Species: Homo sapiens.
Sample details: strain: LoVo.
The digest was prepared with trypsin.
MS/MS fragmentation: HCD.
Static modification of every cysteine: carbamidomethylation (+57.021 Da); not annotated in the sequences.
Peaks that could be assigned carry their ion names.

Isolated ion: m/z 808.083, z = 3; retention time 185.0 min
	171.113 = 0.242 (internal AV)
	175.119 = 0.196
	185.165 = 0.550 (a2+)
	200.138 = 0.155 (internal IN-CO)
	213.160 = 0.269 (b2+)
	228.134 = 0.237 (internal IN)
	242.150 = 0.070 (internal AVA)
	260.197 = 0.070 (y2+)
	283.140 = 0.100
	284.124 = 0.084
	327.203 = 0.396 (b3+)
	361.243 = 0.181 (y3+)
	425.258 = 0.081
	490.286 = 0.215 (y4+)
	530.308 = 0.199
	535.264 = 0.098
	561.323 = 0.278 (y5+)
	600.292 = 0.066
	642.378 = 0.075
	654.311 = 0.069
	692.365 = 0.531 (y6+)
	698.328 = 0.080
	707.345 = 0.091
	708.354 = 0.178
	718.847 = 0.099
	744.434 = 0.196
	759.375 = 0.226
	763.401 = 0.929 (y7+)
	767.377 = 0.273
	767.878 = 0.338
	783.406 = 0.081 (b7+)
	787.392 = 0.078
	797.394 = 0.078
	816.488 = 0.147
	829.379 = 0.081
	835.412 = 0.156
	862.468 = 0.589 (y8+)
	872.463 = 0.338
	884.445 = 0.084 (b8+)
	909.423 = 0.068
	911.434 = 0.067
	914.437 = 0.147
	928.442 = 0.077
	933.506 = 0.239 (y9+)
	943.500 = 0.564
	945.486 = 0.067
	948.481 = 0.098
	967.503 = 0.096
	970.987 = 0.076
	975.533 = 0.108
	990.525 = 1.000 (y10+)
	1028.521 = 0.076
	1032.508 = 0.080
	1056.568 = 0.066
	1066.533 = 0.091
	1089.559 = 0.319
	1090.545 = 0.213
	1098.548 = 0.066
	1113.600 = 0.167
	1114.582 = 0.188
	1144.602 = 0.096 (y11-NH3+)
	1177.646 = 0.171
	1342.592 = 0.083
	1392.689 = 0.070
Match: VINLNDNTFTEK(carb)GAVAMAETLK
Confidence: 99%
Alternative assignments: none in contention
PTMs: carbamylation on K12; Protein match: Ran GTPase-activating protein 1 (RANGAP1, P46060); Position in protein: 240-261; Observed mass: 2421.227 Da; Stretches of unproven order: V1-I2, L4-N7, F9-K12, L21-K22